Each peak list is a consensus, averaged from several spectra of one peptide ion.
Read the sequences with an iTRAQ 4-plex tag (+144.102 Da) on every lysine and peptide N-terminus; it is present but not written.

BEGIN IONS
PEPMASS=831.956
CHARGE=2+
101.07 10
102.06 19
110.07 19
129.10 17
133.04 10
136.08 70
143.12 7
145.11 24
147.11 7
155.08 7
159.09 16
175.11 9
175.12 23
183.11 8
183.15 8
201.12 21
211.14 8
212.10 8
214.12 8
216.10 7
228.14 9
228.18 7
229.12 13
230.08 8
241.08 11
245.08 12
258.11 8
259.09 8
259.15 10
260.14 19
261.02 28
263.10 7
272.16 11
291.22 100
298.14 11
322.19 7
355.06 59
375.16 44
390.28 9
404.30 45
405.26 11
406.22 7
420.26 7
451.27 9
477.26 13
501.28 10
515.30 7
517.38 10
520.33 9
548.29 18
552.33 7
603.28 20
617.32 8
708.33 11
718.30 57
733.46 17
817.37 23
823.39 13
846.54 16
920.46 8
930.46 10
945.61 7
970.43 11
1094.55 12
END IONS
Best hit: DDIDDVLSEIIK - 0.99
Mods: only the fixed ones
Formula: C67[13C]6H123N15[15N]2O26
Identified fragments:
ion	m/z
immonium E	102.06
intact tag	145.11
b1	260.14
y1	291.22
b2	375.16
y2	404.30
y3	517.38
b4	603.28
b5	718.30
y5	733.46
b6	817.37
y6	846.54
b7	930.46
y7	945.61

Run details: The sample derives from Plasmodium falciparum. The peptide ions were fragmented by HCD.